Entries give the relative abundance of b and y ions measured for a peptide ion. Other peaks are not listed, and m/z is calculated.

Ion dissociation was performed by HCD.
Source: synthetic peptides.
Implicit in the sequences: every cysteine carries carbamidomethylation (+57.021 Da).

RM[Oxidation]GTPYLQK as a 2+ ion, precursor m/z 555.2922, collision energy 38
mz: 147.1128 | intensity: 36 | id: y1
mz: 231.6101 | intensity: 14 | id: b4++
mz: 275.1714 | intensity: 18 | id: y2
mz: 280.1365 | intensity: 12 | id: b5++
mz: 361.6682 | intensity: 2 | id: b6++
mz: 388.2554 | intensity: 9 | id: y3
mz: 462.2129 | intensity: 49 | id: b4
mz: 551.3188 | intensity: 3 | id: y4
mz: 559.2657 | intensity: 1 | id: b5
mz: 648.3715 | intensity: 7 | id: y5
mz: 722.3290 | intensity: 100 | id: b6
mz: 806.4407 | intensity: 1 | id: y7
mz: 835.4131 | intensity: 34 | id: b7
mz: 963.4717 | intensity: 6 | id: b8

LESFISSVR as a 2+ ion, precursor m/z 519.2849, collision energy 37
mz: 175.1190 | intensity: 14 | id: y1
mz: 243.1339 | intensity: 30 | id: b2
mz: 274.1874 | intensity: 3 | id: y2
mz: 281.1714 | intensity: 1 | id: y5++
mz: 330.1660 | intensity: 6 | id: b3
mz: 361.2194 | intensity: 6 | id: y3
mz: 448.2514 | intensity: 40 | id: y4
mz: 477.2344 | intensity: 1 | id: b4
mz: 561.3355 | intensity: 35 | id: y5
mz: 708.4039 | intensity: 18 | id: y6
mz: 795.4359 | intensity: 100 | id: y7
mz: 924.4785 | intensity: 21 | id: y8

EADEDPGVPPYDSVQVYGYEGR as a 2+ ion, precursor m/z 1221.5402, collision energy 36
mz: 175.1190 | intensity: 2 | id: y1
mz: 201.0870 | intensity: 2 | id: b2
mz: 232.1404 | intensity: 11 | id: y2
mz: 316.1139 | intensity: 3 | id: b3
mz: 524.2463 | intensity: 3 | id: y4
mz: 581.2678 | intensity: 13 | id: y5
mz: 714.2577 | intensity: 11 | id: b7
mz: 744.3311 | intensity: 20 | id: y6
mz: 813.3261 | intensity: 15 | id: b8
mz: 815.3808 | intensity: 50 | id: y14++
mz: 843.3995 | intensity: 11 | id: y7
mz: 971.4581 | intensity: 15 | id: y8
mz: 1070.5265 | intensity: 3 | id: y9
mz: 1157.5586 | intensity: 47 | id: y10
mz: 1272.5854 | intensity: 11 | id: y11
mz: 1435.6488 | intensity: 4 | id: y12
mz: 1532.7015 | intensity: 18 | id: y13
mz: 1629.7544 | intensity: 100 | id: y14